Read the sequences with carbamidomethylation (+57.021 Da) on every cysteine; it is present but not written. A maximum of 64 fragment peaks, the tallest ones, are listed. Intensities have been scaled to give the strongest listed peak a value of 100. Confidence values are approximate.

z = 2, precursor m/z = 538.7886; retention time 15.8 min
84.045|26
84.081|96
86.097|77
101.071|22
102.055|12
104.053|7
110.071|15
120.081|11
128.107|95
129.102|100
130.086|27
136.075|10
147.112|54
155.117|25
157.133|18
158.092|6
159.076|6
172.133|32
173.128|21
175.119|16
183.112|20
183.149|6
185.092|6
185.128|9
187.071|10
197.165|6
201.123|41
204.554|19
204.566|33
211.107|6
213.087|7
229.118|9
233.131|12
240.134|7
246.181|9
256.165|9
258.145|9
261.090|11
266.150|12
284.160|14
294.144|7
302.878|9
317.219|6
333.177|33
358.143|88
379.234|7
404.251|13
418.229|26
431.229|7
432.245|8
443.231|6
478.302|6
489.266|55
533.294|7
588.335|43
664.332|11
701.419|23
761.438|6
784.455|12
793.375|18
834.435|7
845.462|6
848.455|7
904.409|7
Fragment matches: 147.112 -> y1 | 333.177 -> y3 | 432.245 -> y4 | 489.266 -> y5 | 588.335 -> y6 | 701.419 -> y7 | 848.455 -> y8 | 229.118 -> b2 | 129.102 -> y1-H2O | 130.086 -> y1-NH3 | 258.145 -> y2-H2O | 784.455 -> y8-CH4SO | 211.107 -> b2-H2O | 358.143 -> b3-H2O | 102.055 -> a1 | 201.123 -> a2 | 256.165 -> internal-VGV | 84.045 -> E-H2O immonium | 84.081 -> K-NH3 immonium | 86.097 -> L/I immonium | 104.053 -> M immonium
First choice: EVM(ox)IVGVGEK
Probability correct: 99%
Also possible: none
Elemental formula: C46H81N11O16S
Calculated mass: 1075.5583 Da
Matched intensity: 55%
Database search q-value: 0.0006
Protein: ATP synthase F(1) complex subunit gamma, mitochondrial (Atp5f1c, Q91VR2)
Location: 127-136
Species: Mus musculus
Residues the ladder does not order: E1-V2, G8-E9

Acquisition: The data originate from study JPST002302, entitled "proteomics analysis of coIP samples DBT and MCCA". Derived from Mus musculus. Sample details: genotype: wild type; treatment: IgG control pull-down. The proteins were cleaved with trypsin. The spectra come from Q Exactive, and fragmentation was by HCD.